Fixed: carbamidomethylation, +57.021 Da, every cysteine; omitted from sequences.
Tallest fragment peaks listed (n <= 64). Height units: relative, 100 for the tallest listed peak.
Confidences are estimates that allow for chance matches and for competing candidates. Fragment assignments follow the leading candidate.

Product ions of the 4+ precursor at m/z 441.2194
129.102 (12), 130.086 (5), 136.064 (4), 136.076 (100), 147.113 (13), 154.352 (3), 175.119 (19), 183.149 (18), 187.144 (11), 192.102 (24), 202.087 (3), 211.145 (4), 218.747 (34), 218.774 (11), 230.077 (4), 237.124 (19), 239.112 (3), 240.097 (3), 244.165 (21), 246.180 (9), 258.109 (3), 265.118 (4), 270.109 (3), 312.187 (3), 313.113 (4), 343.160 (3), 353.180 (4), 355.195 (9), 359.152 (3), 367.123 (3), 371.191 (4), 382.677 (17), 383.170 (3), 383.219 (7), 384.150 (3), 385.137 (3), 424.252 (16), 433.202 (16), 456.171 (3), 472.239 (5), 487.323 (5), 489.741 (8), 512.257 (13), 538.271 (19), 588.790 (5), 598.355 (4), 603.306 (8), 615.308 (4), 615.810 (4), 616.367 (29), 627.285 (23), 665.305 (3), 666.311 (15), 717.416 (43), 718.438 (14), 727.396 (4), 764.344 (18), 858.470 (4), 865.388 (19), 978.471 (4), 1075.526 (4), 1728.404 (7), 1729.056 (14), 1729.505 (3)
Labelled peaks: y1 175.12; b3 343.16; y6(2+) 382.68; y3 383.22; y7(2+) 433.20; y8(2+) 489.74; y4 512.26; y9(2+) 538.27; y10(2+) 588.79; y11-H2O(2+) 615.31; y11-H2O(2+)+i 615.81; y5 627.29; y6 764.34; y7 865.39; y8 978.47; y9 1075.53
Peptide call: INDTAATPLTHDEAHR
Confidence: high
Other contenders: none
Formula: C73H116N24O27; Calculated mass: 1760.8442 Da; Explained intensity: 26%; Backbone bonds with an ion: 10 of 15; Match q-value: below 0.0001; Residues the ladder does not order: I1-D3, T4-A6, A14-H15

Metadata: Sample origin: Drosophila melanogaster. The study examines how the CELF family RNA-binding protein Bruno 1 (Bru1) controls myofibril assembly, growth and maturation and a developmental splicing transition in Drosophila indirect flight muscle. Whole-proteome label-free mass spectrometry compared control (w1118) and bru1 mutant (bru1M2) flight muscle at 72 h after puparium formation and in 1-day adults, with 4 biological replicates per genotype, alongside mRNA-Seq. Experimental condition: material: flight muscle. Proteolysis was carried out with trypsin. The mass spectrometer used was Q Exactive HF, with HCD as the fragmentation method.